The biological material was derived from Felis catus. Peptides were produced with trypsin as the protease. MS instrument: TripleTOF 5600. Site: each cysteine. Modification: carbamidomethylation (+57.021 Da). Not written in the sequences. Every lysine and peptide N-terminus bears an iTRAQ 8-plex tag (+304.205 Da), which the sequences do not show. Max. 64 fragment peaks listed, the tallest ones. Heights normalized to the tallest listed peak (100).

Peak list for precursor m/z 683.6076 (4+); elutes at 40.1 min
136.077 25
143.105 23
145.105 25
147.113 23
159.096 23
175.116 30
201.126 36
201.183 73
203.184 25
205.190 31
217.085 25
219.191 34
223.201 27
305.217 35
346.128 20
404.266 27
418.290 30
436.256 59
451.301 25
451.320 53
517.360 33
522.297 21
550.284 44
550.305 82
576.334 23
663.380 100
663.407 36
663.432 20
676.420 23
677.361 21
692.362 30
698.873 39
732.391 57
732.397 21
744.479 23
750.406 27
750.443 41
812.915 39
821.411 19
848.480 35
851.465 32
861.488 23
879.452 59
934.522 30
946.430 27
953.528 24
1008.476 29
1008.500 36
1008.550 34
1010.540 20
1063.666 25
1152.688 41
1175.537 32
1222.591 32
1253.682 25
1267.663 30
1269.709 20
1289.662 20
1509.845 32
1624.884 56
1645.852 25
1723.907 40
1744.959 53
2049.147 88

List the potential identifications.
MNLSEEVDLEDYVARPDK (firm)

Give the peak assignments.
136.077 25 imm. Y
143.105 23 ?
145.105 25 ?
147.113 23 ?
159.096 23 ?
175.116 30 ?
201.126 36 ?
201.183 73 ?
203.184 25 ?
205.190 31 ?
217.085 25 ?
219.191 34 ?
223.201 27 ?
305.217 35 ?
346.128 20 ?
404.266 27 ?
418.290 30 ?
436.256 59 b1
451.301 25 ?
451.320 53 y1
517.360 33 ?
522.297 21 a2
550.284 44 ?
550.305 82 b2
576.334 23 ?
663.380 100 b3
663.407 36 y3
663.432 20 ?
676.420 23 ?
677.361 21 ?
692.362 30 ?
698.873 39 y9^2
732.391 57 ?
732.397 21 b4-H2O
744.479 23 ?
750.406 27 b4
750.443 41 ?
812.915 39 y11^2
821.411 19 ?
848.480 35 ?
851.465 32 a5
861.488 23 ?
879.452 59 b5
934.522 30 ?
946.430 27 ?
953.528 24 ?
1008.476 29 ?
1008.500 36 b6
1008.550 34 ?
1010.540 20 ?
1063.666 25 ?
1152.688 41 y7
1175.537 32 ?
1222.591 32 b8
1253.682 25 ?
1267.663 30 ?
1269.709 20 ?
1289.662 20 ?
1509.845 32 y10
1624.884 56 ?
1645.852 25 ?
1723.907 40 y12
1744.959 53 ?
2049.147 88 ?

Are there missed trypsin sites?
It has none.

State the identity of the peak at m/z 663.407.
The m/z 663.407 peak is y3, meaning the last 3 residues (PDK), charge 1+.

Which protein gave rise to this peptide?
AAA+ ATPase domain-containing protein (PSMC4, A0ABI8AID0), residues 384 to 401.